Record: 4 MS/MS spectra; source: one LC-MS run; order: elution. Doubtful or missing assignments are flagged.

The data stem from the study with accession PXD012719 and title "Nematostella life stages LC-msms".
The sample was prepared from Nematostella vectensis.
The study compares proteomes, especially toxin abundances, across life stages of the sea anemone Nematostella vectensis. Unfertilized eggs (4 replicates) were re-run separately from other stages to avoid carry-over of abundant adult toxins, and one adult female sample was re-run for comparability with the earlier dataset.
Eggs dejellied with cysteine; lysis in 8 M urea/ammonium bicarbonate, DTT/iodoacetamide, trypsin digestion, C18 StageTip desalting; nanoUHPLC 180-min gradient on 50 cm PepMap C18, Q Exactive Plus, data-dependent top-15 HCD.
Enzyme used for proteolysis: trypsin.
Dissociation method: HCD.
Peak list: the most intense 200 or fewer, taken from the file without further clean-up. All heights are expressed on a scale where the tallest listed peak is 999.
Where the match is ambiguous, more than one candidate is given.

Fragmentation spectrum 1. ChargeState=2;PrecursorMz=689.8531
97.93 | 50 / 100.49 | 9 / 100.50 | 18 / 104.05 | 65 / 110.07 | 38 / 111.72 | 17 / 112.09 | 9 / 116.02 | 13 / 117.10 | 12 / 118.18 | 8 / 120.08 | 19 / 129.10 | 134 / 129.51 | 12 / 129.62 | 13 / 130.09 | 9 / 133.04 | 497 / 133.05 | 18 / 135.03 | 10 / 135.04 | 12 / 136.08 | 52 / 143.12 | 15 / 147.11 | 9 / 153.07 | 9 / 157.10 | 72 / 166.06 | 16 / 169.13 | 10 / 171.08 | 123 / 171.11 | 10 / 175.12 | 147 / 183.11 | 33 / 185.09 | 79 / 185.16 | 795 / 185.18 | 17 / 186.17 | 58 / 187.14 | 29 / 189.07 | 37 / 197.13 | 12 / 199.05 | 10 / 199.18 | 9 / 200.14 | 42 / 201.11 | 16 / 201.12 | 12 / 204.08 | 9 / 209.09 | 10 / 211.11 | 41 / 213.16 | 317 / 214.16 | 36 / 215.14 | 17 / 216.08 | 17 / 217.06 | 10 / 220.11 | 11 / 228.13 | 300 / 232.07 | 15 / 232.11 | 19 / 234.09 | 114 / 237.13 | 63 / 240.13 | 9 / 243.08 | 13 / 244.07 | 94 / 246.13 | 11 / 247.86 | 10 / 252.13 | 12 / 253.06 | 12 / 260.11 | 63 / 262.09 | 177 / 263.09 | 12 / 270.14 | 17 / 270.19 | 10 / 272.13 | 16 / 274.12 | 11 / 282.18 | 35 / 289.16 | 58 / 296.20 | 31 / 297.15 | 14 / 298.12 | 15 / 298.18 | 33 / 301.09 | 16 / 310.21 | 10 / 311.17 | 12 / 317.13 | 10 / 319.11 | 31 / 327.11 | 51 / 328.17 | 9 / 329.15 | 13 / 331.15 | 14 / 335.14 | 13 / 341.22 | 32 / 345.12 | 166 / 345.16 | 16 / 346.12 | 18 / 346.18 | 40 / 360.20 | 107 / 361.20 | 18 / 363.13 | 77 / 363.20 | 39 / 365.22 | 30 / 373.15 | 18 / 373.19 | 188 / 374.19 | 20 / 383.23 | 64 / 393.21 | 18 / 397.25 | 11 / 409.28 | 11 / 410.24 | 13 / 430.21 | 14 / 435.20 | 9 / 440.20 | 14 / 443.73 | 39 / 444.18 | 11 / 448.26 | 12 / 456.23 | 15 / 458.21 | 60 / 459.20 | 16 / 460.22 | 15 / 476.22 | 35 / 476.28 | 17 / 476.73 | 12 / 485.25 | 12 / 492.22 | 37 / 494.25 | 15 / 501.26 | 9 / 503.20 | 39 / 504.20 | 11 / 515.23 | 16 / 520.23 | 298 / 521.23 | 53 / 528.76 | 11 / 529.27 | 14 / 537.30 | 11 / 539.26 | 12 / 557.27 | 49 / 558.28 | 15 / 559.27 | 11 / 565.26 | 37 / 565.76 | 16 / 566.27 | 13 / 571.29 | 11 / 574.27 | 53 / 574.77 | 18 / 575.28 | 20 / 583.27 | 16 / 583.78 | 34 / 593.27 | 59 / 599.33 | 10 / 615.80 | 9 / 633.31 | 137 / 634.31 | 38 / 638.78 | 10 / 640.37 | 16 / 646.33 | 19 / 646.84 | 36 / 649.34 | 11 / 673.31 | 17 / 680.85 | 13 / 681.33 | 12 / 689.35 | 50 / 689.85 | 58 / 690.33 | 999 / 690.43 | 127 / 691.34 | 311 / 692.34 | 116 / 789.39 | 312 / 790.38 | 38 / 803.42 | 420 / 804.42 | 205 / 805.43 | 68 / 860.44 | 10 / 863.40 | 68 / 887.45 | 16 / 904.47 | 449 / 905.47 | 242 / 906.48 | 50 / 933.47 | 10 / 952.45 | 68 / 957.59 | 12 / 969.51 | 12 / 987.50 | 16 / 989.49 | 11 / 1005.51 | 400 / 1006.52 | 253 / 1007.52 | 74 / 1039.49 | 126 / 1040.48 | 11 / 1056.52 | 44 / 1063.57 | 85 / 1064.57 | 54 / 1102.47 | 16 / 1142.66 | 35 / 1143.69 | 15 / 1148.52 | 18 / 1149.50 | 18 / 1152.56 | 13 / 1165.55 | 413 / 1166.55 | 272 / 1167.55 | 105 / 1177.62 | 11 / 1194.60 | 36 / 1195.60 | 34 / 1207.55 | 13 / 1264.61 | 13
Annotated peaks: y1 175.12, y2 289.16, y3 360.20, y4 520.23, y5 633.31, y7 803.42, y8 904.47, y9 1005.51, y10 1165.55, y10^2 583.27, y11 1264.61, b2 213.16, b3 373.19, y2-17 272.13, y4-17 503.20, y6-17 673.31, y8-17 887.45, y8-18^2 443.73, y9-18 987.50, y9-18^2 494.25, y10-17 1148.52, y10-18^2 574.27, b4-18 456.23, b5-18 557.27, a2 185.16, precursor^2 689.35, internal LG-28 143.12, internal LG 171.11, internal TL-28 187.14, internal TL-18 197.13, internal C[Carbamidomethyl]A-28 204.08, internal TL 215.14, internal C[Carbamidomethyl]A 232.07, internal VC[Carbamidomethyl]-28 232.11, internal C[Carbamidomethyl]T-28 234.09, internal C[Carbamidomethyl]T-18 244.07, internal LC[Carbamidomethyl]-28 246.13, internal VC[Carbamidomethyl] 260.11, internal C[Carbamidomethyl]T 262.09, internal LC[Carbamidomethyl] 274.12, internal GLC[Carbamidomethyl] 331.15, internal C[Carbamidomethyl]TT-18 345.12, internal LC[Carbamidomethyl]A 345.16, internal C[Carbamidomethyl]TT 363.13, internal LC[Carbamidomethyl]AN 459.20, internal C[Carbamidomethyl]TTL 476.22, imm(R-17) 112.09, imm(C(cam)) 133.04, a2 13C 186.17, b2 13C 214.16, internal C[Carbamidomethyl]T 13C 263.09, internal C[Carbamidomethyl]TT-18 13C 346.12, y3 13C 361.20, b3 13C 374.19, y4 13C 521.23, b5-18 13C 558.28, y10-18^2 13C 574.77, y5 13C 634.31, precursor^2 13C 689.85, y7 13C 804.42, y7 13C2 805.43, y8 13C 905.47, y8 13C2 906.48, y9 13C 1006.52, y9 13C2 1007.52, y10 13C 1166.55, y10 13C2 1167.55
Proposed sequence: LVC[Carbamidomethyl]TTLGLC[Carbamidomethyl]ANR selected as M+1 [fairly confident, 90%]
Elemental formula: C56H100N18O18S2
Residues whose order the peaks leave open: L6-G7
Probable co-eluting peptide: LNISYPVTGC[Carbamidomethyl]QK, charge 2, m/z 690.35; its peaks: y1 147.11, b2 228.13, b3 341.22, y4 492.22, y5 593.27, y6 692.34, y7 789.39, y8 952.45, y9 1039.49, y10 1152.56

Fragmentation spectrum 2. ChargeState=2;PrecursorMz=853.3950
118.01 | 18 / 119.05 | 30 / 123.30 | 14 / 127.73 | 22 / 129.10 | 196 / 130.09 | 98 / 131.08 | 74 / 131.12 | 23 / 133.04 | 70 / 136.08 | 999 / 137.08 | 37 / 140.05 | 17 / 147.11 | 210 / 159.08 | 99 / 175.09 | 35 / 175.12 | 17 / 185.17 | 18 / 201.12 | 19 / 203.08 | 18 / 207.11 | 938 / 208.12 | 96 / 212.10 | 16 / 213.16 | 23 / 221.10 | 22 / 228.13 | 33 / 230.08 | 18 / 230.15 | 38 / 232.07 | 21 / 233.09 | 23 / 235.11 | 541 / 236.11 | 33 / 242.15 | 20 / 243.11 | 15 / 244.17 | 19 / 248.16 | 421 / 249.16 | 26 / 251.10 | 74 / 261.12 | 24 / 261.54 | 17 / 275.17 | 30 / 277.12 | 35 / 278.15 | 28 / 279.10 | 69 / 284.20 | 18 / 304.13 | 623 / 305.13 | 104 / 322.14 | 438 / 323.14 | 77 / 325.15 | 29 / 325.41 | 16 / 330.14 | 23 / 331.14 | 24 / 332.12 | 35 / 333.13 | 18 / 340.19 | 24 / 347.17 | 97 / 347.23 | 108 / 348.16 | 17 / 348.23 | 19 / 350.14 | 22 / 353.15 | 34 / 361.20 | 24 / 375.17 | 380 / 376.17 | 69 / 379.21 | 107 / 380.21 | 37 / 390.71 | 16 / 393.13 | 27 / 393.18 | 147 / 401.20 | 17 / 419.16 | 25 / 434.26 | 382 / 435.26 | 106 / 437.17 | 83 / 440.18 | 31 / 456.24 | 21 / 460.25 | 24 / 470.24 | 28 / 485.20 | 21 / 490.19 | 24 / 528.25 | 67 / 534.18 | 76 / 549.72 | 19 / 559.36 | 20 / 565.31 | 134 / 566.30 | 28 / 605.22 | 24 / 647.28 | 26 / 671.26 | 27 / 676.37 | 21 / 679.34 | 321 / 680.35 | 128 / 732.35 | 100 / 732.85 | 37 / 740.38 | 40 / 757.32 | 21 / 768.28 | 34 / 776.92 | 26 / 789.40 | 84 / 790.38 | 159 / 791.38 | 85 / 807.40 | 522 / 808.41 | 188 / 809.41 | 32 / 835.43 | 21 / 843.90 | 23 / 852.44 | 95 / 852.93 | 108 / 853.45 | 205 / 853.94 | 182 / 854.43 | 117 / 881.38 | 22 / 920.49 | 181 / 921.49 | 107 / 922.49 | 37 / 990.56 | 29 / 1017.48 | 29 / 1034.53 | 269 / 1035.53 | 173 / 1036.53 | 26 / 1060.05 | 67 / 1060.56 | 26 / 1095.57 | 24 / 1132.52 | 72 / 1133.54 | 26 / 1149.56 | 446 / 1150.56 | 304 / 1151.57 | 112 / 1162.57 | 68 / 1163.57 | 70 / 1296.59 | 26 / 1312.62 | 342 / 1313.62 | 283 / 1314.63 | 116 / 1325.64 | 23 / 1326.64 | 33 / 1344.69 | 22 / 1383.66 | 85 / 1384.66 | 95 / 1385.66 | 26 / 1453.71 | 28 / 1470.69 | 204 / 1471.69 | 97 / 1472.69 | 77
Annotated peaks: nothing assigned
Proposed sequence: no reliable match

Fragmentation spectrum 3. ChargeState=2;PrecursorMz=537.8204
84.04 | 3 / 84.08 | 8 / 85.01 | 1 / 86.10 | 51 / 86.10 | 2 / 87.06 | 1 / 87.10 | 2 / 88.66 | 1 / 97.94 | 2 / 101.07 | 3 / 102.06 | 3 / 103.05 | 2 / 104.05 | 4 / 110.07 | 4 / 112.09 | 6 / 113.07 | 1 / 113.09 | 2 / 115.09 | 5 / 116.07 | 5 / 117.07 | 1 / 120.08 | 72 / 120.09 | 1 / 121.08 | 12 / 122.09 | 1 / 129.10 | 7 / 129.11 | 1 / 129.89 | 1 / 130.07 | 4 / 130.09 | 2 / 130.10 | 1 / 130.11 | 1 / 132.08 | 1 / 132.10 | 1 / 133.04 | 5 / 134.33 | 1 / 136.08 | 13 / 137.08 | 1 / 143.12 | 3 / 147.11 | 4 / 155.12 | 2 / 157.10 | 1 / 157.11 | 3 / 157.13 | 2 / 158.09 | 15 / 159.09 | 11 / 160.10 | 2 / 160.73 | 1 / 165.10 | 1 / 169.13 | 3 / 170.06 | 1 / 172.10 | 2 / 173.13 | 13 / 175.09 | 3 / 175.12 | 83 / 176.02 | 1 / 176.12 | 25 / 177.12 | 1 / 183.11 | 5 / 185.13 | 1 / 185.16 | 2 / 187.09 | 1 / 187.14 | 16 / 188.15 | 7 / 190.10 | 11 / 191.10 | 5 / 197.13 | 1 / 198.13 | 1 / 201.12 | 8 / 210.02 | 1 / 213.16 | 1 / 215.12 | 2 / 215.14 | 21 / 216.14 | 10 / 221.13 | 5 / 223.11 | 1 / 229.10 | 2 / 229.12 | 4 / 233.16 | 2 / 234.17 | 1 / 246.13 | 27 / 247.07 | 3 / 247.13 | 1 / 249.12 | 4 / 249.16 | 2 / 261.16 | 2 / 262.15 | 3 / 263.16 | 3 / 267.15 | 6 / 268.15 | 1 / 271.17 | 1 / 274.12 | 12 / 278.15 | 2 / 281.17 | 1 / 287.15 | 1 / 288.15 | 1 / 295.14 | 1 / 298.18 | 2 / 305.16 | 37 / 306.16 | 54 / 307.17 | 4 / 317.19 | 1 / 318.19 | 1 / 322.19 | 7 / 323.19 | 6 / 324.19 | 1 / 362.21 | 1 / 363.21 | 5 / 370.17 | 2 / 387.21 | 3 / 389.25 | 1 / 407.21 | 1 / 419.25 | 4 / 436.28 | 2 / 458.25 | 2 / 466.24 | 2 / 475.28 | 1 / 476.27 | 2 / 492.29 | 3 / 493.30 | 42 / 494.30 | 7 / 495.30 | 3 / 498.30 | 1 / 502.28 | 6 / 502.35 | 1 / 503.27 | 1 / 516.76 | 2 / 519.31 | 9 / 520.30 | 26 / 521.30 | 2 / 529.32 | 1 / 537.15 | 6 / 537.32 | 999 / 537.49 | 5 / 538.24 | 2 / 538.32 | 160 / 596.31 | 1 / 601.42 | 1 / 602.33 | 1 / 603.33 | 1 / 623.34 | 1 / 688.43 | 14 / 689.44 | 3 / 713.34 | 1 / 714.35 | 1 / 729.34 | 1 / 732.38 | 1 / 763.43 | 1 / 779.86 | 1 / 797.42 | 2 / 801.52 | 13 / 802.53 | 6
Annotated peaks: nothing assigned
Proposed sequence: no peptide assigned

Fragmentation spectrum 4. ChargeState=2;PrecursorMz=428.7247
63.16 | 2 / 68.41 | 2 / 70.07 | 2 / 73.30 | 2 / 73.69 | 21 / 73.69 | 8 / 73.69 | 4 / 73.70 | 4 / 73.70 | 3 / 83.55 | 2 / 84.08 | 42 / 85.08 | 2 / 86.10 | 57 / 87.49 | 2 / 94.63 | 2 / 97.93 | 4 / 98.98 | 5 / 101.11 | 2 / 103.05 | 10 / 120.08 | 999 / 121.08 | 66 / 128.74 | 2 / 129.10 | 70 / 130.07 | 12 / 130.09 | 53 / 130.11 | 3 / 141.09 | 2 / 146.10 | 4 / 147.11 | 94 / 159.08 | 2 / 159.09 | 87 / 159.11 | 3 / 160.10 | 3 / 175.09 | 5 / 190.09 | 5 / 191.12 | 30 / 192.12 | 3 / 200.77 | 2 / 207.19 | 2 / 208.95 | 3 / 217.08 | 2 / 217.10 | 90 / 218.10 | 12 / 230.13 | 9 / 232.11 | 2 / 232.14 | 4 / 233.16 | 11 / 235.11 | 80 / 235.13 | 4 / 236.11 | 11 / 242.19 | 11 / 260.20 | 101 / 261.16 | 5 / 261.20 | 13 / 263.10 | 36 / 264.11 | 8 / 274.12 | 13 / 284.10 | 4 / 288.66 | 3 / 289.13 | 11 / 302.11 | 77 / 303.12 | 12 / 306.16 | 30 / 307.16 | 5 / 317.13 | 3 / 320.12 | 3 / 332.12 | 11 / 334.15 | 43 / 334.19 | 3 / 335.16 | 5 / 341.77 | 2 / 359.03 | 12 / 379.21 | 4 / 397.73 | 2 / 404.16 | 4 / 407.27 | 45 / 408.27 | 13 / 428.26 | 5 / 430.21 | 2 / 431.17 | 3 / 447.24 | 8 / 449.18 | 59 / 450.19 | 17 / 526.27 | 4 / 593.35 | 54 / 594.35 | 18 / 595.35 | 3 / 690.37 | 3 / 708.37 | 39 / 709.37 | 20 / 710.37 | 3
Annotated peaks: y1 147.11, y3 261.16, b2 289.13, y1-18 129.10, y1-17 130.09, a1 101.11, imm(K-17) 84.08, imm(L/I) 86.10, imm(K-17) 13C 85.08, y1-18 13C 130.11
Proposed sequence: KC[Carbamidomethyl]GHLGGK [doubtful, 30%]